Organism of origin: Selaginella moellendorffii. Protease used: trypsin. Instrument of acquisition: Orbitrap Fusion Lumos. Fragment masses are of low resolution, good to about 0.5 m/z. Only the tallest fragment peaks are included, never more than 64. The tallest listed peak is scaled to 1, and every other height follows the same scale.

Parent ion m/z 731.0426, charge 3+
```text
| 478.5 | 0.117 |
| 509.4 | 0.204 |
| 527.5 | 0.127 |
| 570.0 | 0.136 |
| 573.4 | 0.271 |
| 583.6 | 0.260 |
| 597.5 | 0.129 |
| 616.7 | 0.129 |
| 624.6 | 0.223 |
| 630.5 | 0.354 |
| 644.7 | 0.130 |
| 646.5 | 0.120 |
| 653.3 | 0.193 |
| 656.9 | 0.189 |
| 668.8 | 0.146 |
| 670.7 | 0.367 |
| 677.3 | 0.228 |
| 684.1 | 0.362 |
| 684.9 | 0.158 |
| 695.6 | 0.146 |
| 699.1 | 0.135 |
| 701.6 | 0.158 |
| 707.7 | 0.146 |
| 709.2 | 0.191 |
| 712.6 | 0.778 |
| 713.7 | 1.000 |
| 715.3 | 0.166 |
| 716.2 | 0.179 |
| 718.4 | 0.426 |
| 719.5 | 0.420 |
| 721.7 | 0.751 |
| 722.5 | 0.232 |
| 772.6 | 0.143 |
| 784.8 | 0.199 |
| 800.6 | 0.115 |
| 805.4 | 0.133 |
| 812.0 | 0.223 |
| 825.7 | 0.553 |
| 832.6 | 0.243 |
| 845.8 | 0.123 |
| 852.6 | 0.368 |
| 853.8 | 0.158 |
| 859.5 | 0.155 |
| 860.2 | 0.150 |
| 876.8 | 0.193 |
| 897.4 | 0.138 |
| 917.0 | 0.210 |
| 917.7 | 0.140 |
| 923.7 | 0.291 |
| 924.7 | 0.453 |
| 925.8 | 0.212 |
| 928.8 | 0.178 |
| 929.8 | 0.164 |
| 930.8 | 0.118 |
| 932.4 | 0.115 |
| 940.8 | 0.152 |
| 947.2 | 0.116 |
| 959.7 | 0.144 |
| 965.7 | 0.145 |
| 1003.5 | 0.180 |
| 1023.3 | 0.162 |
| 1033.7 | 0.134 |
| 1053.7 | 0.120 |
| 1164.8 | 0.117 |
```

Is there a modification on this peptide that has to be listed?
Nope.

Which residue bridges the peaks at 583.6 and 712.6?
Difference 129.0, in line with glutamate (E) (residue mass 129.0).

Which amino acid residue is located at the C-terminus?
Residue: lysine (K).

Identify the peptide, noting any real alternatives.
VQELLEIVESQADLDSQFK (high)

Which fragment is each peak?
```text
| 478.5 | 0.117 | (?)
| 509.4 | 0.204 | (y4)
| 527.5 | 0.127 | (b9++)
| 570.0 | 0.136 | (y10++)
| 573.4 | 0.271 | (?)
| 583.6 | 0.260 | (b5)
| 597.5 | 0.129 | (?)
| 616.7 | 0.129 | (?)
| 624.6 | 0.223 | (y5)
| 630.5 | 0.354 | (?)
| 644.7 | 0.130 | (?)
| 646.5 | 0.120 | (?)
| 653.3 | 0.193 | (?)
| 656.9 | 0.189 | (?)
| 668.8 | 0.146 | (?)
| 670.7 | 0.367 | (b12++)
| 677.3 | 0.228 | (?)
| 684.1 | 0.362 | (y12++)
| 684.9 | 0.158 | (?)
| 695.6 | 0.146 | (b6-NH3)
| 699.1 | 0.135 | (?)
| 701.6 | 0.158 | (?)
| 707.7 | 0.146 | (?)
| 709.2 | 0.191 | (?)
| 712.6 | 0.778 | (b6)
| 713.7 | 1.000 | (?)
| 715.3 | 0.166 | (?)
| 716.2 | 0.179 | (?)
| 718.4 | 0.426 | (?)
| 719.5 | 0.420 | (?)
| 721.7 | 0.751 | (?)
| 722.5 | 0.232 | (?)
| 772.6 | 0.143 | (?)
| 784.8 | 0.199 | (b14++)
| 800.6 | 0.115 | (?)
| 805.4 | 0.133 | (?)
| 812.0 | 0.223 | (?)
| 825.7 | 0.553 | (b7)
| 832.6 | 0.243 | (?)
| 845.8 | 0.123 | (?)
| 852.6 | 0.368 | (y7)
| 853.8 | 0.158 | (y7 13C)
| 859.5 | 0.155 | (?)
| 860.2 | 0.150 | (?)
| 876.8 | 0.193 | (?)
| 897.4 | 0.138 | (?)
| 917.0 | 0.210 | (?)
| 917.7 | 0.140 | (?)
| 923.7 | 0.291 | (y8)
| 924.7 | 0.453 | (b8)
| 925.8 | 0.212 | (b8 13C)
| 928.8 | 0.178 | (?)
| 929.8 | 0.164 | (?)
| 930.8 | 0.118 | (?)
| 932.4 | 0.115 | (?)
| 940.8 | 0.152 | (?)
| 947.2 | 0.116 | (?)
| 959.7 | 0.144 | (?)
| 965.7 | 0.145 | (?)
| 1003.5 | 0.180 | (?)
| 1023.3 | 0.162 | (b18++)
| 1033.7 | 0.134 | (?)
| 1053.7 | 0.120 | (b9)
| 1164.8 | 0.117 | (?)
```

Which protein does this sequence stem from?
Apoptosis inhibitor 5 (SELMODRAFT_441479, D8RJU3), residues 223 to 241; number of other genes with the same peptide: 1.

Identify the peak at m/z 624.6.
That peak, m/z 624.6, is y5: the last 5 residues (DSQFK), charge 1+.

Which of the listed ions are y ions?
y4, y5, y7, y8, y10 and y12.